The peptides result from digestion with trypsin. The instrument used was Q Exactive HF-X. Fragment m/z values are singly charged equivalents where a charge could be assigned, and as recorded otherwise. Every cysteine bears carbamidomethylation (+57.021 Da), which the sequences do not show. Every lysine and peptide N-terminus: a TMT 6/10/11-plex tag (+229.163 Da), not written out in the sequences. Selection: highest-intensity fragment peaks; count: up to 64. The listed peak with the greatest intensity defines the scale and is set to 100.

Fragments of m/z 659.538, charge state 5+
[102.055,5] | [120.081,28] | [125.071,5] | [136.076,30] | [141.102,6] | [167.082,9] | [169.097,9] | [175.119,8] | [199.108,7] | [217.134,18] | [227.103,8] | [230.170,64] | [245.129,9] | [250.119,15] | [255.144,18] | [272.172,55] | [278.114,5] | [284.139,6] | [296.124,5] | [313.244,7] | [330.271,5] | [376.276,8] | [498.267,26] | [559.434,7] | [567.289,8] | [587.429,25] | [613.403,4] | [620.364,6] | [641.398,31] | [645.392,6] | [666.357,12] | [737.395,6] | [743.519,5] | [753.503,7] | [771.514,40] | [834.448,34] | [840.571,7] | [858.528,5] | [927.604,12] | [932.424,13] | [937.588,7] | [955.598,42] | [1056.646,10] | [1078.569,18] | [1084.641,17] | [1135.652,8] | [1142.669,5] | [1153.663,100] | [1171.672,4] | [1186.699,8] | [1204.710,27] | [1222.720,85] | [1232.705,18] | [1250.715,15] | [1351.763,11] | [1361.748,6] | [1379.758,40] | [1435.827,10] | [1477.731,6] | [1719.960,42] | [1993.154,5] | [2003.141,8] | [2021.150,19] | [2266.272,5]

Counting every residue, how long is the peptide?
The peptide has 22 residues.

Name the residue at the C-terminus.
Arginine, symbol R.

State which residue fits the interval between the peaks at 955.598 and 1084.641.
They sit 129.043 apart, and that matches glutamate (E) (residue mass 129.043).

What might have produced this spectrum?
KPSPSES[+79.9663]PEPWKPFPAVS[+79.9663]PEPR (prob. 99%)

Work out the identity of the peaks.
- 102.055: imm E
- 120.081: imm F
- 141.102: int PA-CO
- 169.097: int PA
- 175.119: y1+
- 199.108: int PE-CO
- 217.134: int PF-CO
- 227.103: int PE
- 230.170: intact tag
- 245.129: int PF
- 255.144: y2-NH3+
- 272.172: y2+
- 284.139: int PW
- 498.267: y4+
- 559.434: a1+
- 567.289: y5-H3PO4+
- 587.429: b1+
- 641.398: int PWK
- 666.357: y6-H3PO4+
- 737.395: y7-H3PO4+
- 743.519: a3+
- 753.503: b3-H2O+
- 771.514: b3+
- 834.448: y8-H3PO4+
- 927.604: a5+
- 932.424: y8+
- 937.588: b5-H2O+
- 955.598: b5+
- 1056.646: a6+
- 1078.569: y10-H3PO4+
- 1084.641: b6+
- 1153.663: b7-H3PO4+
- 1250.715: b8-H3PO4+
- 1379.758: b9-H3PO4+
- 1435.827: y11-H3PO4+
- 1477.731: b9+

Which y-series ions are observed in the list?
y1, y2, y4 and y8.